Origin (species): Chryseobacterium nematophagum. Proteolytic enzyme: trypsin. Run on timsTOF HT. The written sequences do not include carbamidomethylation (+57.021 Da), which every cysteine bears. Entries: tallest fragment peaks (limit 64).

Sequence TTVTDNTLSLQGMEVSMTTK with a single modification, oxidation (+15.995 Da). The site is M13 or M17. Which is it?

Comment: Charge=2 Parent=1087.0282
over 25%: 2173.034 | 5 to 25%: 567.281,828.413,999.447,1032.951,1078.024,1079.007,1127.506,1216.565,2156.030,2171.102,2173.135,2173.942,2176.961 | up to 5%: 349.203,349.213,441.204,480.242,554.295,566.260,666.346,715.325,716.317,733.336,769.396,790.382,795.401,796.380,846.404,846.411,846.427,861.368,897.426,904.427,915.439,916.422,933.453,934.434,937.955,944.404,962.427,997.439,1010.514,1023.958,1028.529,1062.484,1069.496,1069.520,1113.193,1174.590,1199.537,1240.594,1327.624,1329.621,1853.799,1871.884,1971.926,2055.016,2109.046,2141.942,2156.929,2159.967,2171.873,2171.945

The peptide is TTVTDNTLSLQGM[+15.9949]EVSMTTK; the site is M13. M13, not M17, is consistent with y(5) at 567.281, y(6) at 666.346 and y(7) at 795.401.

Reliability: 0.99
Peak labels: 2173.034 parent; 567.281 y(5); 999.447 y(9); 1078.024 parent-H2O^2; 1127.506 y(10); 828.413 y(15)^2; 933.453 b(9); 666.346 y(6); 733.336 b(7); 349.203 y(3); 846.427 b(8); 915.439 b(9)-H2O; 716.317 b(7)-NH3; 1327.624 y(12); 1871.884 y(17); 795.401 y(7); 916.422 b(9)-NH3; 1028.529 b(10)-H2O; 1174.590 b(11); 1240.594 y(11); 715.325 b(7)-H2O; 480.242 y(4)